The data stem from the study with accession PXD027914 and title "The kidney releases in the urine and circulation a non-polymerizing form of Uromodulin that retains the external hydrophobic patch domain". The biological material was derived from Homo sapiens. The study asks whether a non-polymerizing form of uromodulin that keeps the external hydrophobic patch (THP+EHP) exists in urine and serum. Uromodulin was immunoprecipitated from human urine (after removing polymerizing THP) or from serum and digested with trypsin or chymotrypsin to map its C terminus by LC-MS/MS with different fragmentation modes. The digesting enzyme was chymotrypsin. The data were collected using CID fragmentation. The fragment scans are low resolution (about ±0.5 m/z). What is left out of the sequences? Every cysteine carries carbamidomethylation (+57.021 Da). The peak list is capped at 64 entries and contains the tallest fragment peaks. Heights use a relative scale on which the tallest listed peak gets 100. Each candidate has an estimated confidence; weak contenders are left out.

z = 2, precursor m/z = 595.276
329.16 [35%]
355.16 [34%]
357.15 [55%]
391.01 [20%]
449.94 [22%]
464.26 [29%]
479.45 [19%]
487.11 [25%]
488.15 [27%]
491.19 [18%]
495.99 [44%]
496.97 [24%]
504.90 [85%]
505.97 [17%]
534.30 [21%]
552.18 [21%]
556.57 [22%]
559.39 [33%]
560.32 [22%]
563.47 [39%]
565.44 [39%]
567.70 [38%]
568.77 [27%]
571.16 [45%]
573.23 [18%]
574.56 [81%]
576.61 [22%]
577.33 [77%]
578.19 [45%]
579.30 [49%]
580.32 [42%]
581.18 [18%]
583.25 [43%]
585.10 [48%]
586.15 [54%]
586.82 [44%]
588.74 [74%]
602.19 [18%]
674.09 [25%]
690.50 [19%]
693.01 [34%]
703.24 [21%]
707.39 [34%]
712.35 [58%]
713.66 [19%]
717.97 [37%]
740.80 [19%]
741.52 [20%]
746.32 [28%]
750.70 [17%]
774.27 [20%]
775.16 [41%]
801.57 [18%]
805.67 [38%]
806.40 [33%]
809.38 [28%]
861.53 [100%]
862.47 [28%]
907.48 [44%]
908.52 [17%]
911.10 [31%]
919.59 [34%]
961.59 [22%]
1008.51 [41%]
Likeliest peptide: SSLKASDTAM(ox)Y
Posterior probability: 0.99
Not ruled out: none
PTMs: oxidation on M10
Chemical formula: C49H80N12O20S
Explained intensity: 17%
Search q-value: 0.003
Fragment matches: 329.16 y2 | 574.56 b6 | 586.15 parent-H2O++ | 703.24 y6 | 774.27 y7 | 861.53 b9 | 862.47 b9 isotope | 1008.51 b10